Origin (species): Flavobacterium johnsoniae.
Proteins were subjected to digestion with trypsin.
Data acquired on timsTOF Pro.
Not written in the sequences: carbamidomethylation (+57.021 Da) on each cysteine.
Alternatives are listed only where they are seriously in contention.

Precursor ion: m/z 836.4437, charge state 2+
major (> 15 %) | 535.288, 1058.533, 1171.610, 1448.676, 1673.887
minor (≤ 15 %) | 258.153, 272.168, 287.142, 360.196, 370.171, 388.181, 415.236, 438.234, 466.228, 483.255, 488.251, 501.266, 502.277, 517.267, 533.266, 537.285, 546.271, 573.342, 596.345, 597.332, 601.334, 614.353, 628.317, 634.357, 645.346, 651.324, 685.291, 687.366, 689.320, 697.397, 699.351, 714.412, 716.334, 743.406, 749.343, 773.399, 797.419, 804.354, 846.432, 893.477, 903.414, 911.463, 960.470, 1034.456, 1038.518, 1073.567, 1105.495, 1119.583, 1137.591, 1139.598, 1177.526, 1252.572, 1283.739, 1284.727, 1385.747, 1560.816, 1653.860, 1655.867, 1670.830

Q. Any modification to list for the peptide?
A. No reportable modification.

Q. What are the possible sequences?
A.
- TNATIIFNYVPYQK - 0.99

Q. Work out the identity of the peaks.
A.
mz,ion
370.171,b4-H2O
388.181,b4
438.234,y3
483.255,b5-H2O
488.251,int(VPYQ)
501.266,b5
535.288,y4
596.345,b6-H2O
597.332,b6-NH3
614.353,b6
634.357,y5
743.406,b7-H2O
797.419,y6
911.463,y7
1038.518,b9
1058.533,y8
1119.583,b10-H2O
1137.591,b10
1171.610,y9
1385.747,y11